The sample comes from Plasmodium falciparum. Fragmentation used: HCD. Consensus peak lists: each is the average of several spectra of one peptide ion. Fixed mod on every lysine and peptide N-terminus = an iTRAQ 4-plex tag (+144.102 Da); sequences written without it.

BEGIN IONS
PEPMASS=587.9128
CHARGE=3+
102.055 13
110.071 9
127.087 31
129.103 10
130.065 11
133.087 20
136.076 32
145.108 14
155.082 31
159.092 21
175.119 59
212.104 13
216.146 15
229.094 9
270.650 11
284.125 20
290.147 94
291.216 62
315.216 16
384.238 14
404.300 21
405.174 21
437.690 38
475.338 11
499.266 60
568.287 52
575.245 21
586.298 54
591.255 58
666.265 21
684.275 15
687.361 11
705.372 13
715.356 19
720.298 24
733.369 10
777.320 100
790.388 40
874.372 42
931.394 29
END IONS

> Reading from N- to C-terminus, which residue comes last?
Arginine (R)

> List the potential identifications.
AVS[Phospho]DSFGPGEWDDR
Match probability: 0.98

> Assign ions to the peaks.
102.06 [imm(E)]; 127.09 [internal-GP-CO]; 145.11 [intact tag]; 155.08 [internal-GP]; 159.09 [imm(W)]; 175.12 [y1]; 212.10 [internal-GPG]; 216.15 [b1]; 284.13 [internal-PGE]; 290.15 [y2]; 315.22 [b2]; 384.24 [b3-H3PO4]; 405.17 [y3]; 437.69 [y7²⁺]; 499.27 [b4-H3PO4]; 586.30 [b5-H3PO4]; 591.26 [y4]; 666.27 [b5-H2O]; 684.28 [b5]; 720.30 [y5]; 733.37 [b6-H3PO4]; 777.32 [y6]; 790.39 [b7-H3PO4]; 874.37 [y7]; 931.39 [y8]

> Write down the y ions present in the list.
y1, y2, y3, y4, y5, y6, y7 and y8.

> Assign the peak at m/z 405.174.
m/z 405.174 is assigned as y3, that is, the last 3 residues (DDR), charge 1+.

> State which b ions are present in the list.
b1, b2 and b5.